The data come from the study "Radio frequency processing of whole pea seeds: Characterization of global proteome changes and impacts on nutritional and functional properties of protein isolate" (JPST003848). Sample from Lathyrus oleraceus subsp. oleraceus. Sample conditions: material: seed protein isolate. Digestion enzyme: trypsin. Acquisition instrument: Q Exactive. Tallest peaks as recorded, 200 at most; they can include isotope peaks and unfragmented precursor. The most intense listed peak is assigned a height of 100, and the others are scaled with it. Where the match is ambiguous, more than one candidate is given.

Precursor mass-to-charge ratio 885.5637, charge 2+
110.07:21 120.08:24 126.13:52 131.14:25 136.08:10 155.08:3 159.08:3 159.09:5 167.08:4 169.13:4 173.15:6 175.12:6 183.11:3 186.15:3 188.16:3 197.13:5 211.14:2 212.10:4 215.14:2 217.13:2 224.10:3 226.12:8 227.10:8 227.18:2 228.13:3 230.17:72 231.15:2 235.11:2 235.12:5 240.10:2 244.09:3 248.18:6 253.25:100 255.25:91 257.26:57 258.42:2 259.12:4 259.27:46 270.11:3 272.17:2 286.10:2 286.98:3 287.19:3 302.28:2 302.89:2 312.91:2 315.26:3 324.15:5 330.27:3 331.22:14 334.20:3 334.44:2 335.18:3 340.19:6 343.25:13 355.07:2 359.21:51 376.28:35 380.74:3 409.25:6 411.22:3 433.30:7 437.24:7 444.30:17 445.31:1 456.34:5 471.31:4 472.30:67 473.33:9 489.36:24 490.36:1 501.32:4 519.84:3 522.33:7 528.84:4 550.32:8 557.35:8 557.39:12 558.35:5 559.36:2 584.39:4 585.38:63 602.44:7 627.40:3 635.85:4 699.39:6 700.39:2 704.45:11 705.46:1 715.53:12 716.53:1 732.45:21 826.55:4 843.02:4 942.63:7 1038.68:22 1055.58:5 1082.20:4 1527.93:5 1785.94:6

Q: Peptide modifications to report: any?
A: Yes, modified as follows: a TMT 6/10/11-plex tag on the N-terminus and a TMT 6/10/11-plex tag on K11.

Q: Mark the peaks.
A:
376.28,y1 +K[TMT6plex]
489.36,y2 +L
602.44,y3 +L
715.53,y4 +L
471.31,y6++ +PE
1038.68,y7 +P
519.84,y7++
359.21,b1 +[TMT6plex]-E
472.30,b2 +L
585.38,b3 +I
732.45,b4 +F
826.55,y5-H2O
331.22,a1
444.30,a2
557.39,a3
704.45,a4
324.15,int(PPE)
340.19,int(PEL)
437.24,int(PPEL)
550.32,int(PPELL)
120.08,F immonium
230.17,cleaved tag
126.13,tag reporter
131.14,tag reporter
445.31,a2 isotope
490.36,y2 isotope
705.46,a4 isotope
716.53,y4 isotope

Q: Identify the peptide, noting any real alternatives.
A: [TMT6plex]-ELIFPPELLLK[TMT6plex] [near certain]

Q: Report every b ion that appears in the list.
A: b1, b2, b3 and b4.

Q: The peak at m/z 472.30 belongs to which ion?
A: The ion observed at m/z 472.30 is b2. It represents the first 2 residues (EL), charge 1+.

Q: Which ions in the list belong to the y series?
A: y1, y2, y3, y4, y6 and y7.

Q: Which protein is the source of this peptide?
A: xanthine dehydrogenase (KIW84_057904, A0A9D4X7D8, Pisum sativum), residues 249 to 259 (not unique: other genes encoding it, 1).